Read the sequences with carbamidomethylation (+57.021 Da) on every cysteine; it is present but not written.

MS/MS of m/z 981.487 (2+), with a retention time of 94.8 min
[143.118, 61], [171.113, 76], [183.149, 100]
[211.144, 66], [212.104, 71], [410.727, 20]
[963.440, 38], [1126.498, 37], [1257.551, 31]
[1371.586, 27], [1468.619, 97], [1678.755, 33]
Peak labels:
y8 963.440
y9 +Y 1126.498
y10 +M 1257.551
y11 +N 1371.586
y12 +P 1468.619
y14 +PL 1678.755
b2 +AV 171.113
a2 143.118
LP-CO internal 183.149
LP internal 211.144
PN internal 212.104
Plausible peptides:
1. AVLPLPNMYSELNEESR (0.90)
Elemental formula: C85H136N22O29S; Bond coverage: 7 of 16

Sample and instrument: The analysed material came from Microbacterium sp. LEw-1055. Experimental condition: strain: Viu22. Proteolytic enzyme: trypsin. Mass spectrometer: Q Exactive HF.